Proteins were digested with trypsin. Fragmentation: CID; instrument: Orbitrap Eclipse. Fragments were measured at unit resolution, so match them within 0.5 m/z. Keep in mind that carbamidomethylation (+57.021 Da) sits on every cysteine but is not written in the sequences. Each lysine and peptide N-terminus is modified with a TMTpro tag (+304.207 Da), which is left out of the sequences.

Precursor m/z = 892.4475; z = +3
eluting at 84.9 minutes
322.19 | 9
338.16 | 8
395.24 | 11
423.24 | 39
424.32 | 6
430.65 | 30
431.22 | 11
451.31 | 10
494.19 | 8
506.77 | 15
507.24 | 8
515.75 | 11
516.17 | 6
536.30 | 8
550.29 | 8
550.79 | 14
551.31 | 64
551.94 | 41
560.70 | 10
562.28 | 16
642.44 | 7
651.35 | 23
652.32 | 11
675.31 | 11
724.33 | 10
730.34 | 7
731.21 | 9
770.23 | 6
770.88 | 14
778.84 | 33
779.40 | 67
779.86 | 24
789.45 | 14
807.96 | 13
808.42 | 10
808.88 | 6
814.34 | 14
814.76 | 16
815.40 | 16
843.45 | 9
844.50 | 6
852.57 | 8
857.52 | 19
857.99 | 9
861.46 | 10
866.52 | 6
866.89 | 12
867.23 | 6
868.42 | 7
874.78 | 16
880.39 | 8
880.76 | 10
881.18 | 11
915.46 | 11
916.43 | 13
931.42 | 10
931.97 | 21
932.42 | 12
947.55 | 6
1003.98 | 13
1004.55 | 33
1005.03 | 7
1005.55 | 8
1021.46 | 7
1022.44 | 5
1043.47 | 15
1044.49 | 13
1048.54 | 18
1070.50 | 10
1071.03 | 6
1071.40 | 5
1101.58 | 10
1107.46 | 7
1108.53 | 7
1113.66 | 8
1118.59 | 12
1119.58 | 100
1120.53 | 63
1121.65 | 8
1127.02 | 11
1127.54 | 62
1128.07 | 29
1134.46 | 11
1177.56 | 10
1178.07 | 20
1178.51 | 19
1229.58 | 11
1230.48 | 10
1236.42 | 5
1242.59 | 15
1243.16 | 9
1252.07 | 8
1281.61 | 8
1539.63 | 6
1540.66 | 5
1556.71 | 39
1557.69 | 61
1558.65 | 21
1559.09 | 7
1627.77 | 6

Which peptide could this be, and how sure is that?
#1 AADLNASTAPETWQTYDITFR [0.99]

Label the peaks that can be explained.
322.19 = y2, 423.24 = y3, 536.30 = y4, 651.35 = y5, 915.46 = y7, 1043.47 = y8, 1229.58 = y9, 730.34 = y11(2+), 1556.71 = y12, 778.84 = y12(2+), 1627.77 = y13, 562.28 = b3, 675.31 = b4, 338.16 = b4(2+), 789.45 = b5, 947.55 = b7, 1048.54 = b8, 1119.58 = b9, 724.33 = b12(2+), 881.18 = b14(2+), 931.42 = b15(2+), 1070.50 = b17(2+), 1127.54 = b18(2+), 1178.07 = b19(2+), 843.45 = b6-NH3, 1101.58 = b9-H2O, 807.96 = b13-H2O(2+), 1003.98 = b16-H2O(2+), 814.34 = y6 or y13(2+), 424.32 = y3 iso1, 652.32 = y5 iso1, 844.50 = b6-NH3 iso1, 1044.49 = y8 iso1, 1120.53 = b9 iso1, 1230.48 = y9 iso1

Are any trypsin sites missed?
Count: 0.

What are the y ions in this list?
y2, y3, y4, y5, y7, y8, y9, y11, y12 and y13.

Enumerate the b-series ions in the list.
b3, b4, b5, b7, b8, b9, b12, b14, b15, b17, b18 and b19.